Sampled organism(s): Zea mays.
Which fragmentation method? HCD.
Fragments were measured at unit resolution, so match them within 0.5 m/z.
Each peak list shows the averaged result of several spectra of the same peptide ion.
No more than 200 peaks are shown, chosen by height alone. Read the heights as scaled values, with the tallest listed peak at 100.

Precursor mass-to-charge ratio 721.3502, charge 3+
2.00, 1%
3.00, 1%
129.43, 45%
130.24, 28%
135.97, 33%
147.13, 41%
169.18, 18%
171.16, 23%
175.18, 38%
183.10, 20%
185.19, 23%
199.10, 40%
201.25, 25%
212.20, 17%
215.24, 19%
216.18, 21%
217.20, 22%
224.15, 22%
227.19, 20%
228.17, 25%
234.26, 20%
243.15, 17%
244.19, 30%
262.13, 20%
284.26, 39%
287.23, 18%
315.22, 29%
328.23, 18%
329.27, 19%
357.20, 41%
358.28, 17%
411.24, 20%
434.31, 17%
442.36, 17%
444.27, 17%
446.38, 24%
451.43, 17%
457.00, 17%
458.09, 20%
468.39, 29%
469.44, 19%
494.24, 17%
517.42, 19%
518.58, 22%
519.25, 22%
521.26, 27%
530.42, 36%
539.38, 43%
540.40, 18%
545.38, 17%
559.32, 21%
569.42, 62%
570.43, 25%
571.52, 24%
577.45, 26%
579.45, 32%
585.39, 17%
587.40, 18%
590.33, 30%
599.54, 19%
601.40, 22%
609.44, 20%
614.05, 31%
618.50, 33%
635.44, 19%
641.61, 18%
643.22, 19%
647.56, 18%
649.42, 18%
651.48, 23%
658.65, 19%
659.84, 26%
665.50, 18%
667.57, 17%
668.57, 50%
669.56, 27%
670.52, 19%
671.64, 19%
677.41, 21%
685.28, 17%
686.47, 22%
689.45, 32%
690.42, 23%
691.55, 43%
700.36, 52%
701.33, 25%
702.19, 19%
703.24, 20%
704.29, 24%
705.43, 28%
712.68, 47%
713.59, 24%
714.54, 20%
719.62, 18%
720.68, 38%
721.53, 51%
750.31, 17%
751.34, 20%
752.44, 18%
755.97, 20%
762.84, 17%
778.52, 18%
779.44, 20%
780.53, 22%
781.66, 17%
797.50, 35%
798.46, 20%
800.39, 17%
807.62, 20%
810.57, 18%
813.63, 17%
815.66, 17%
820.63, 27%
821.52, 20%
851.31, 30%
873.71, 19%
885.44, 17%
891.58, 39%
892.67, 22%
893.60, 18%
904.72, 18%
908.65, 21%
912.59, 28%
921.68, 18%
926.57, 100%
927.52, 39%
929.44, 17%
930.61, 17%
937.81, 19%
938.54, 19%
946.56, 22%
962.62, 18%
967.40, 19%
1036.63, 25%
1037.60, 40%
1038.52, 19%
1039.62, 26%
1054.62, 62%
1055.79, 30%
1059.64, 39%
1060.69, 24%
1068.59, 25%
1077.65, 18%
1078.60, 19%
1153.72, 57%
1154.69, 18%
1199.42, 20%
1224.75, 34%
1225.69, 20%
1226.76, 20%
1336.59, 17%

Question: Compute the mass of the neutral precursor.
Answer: Using (m/z − 1.00728) × 3, the mass is 2161.029 Da.

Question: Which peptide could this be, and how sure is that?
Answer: ESASSNFSQAVQEEVTALHK
Estimated confidence: confident

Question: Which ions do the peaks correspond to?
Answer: 147.13 = y1; 199.10 = b2-H2O or y3++; 217.20 = b2; 284.26 = y2; 357.20 = b4-H2O; 434.31 = a5; 444.27 = b5-H2O; 468.39 = y4; 559.32 = b6-NH3; 569.42 = y5; 570.43 = y5 iso1; 577.45 = y10++; 651.48 = y6-NH3; 668.57 = y6; 669.56 = y6 iso1; 780.53 = y7-NH3; 797.50 = y7; 798.46 = y7 iso1; 851.31 = y15++; 926.57 = y8; 927.52 = y8 iso1; 1036.63 = y9-H2O; 1037.60 = y9-NH3; 1038.52 = y9-NH3 iso1; 1054.62 = y9; 1055.79 = y9 iso1; 1153.72 = y10; 1154.69 = y10 iso1; 1224.75 = y11; 1225.69 = y11 iso1

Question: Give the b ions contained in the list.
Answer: b2.

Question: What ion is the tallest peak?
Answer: Assignment for m/z 926.57: y8, i.e. the last 8 residues (EEVTALHK), charge 1+.